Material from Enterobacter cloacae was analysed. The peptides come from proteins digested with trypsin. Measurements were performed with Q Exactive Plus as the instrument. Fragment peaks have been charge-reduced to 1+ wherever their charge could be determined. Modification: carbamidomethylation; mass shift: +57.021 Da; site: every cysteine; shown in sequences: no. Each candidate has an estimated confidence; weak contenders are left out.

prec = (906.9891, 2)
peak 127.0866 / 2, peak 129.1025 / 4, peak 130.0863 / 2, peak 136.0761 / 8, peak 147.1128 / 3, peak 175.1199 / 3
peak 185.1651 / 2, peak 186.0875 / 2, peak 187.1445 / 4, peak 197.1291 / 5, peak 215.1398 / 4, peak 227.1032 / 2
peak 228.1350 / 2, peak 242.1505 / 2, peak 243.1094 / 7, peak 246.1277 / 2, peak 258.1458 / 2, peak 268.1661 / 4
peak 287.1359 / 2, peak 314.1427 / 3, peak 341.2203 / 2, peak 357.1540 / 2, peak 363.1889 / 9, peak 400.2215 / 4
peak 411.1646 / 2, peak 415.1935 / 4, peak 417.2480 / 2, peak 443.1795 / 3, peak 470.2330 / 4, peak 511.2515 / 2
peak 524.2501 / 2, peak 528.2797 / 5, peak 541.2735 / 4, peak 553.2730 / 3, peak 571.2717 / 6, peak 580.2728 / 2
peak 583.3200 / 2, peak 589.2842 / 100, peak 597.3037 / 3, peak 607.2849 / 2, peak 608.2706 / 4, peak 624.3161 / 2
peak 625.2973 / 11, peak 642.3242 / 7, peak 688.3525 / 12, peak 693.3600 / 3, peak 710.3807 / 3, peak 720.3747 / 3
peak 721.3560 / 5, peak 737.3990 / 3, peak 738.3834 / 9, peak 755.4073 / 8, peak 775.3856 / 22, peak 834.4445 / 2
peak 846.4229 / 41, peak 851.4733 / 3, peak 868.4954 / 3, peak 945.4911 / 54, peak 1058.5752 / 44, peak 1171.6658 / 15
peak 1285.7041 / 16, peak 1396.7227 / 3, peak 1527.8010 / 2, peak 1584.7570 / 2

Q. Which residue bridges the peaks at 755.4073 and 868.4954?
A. Observed difference: 113.0881. Matching residue: leucine or isoleucine (L/I). Residue mass: 113.0841.

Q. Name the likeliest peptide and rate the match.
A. ITANQNLIVASVPESEK (confidence 0.99)

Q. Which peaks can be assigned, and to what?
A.
y5: 589.2842
y9: 945.4911
y10: 1058.5752
y8: 846.4229
y7: 775.3856
y12: 1285.7041
y11: 1171.6658
y6: 688.3525
b6-NH3: 625.2973
y3: 363.1889
b7-NH3: 738.3834
b7: 755.4073
b6: 642.3242
NQ internal: 243.1094
y5-H2O: 571.2717
b2-H2O: 197.1291
b5: 528.2797
a2: 187.1445
b2: 215.1398
b3-H2O: 268.1661
TANQ internal: 415.1935
y1-H2O: 129.1025
NQNL internal: 470.2330
b4: 400.2215
PESE internal: 443.1795
y1: 147.1128
b7-H2O: 737.3990
ANQ internal: 314.1427
b8: 868.4954
NLI internal: 341.2203
b6-H2O: 624.3161
NL internal: 228.1350
y14: 1527.8010
NQN internal: 357.1540
PE internal: 227.1032
y2-H2O: 258.1458
AN internal: 186.0875
b5-NH3: 511.2515
TAN internal: 287.1359
y1-NH3: 130.0863

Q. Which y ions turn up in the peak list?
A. y1, y3, y5, y6, y7, y8, y9, y10, y11, y12 and y14.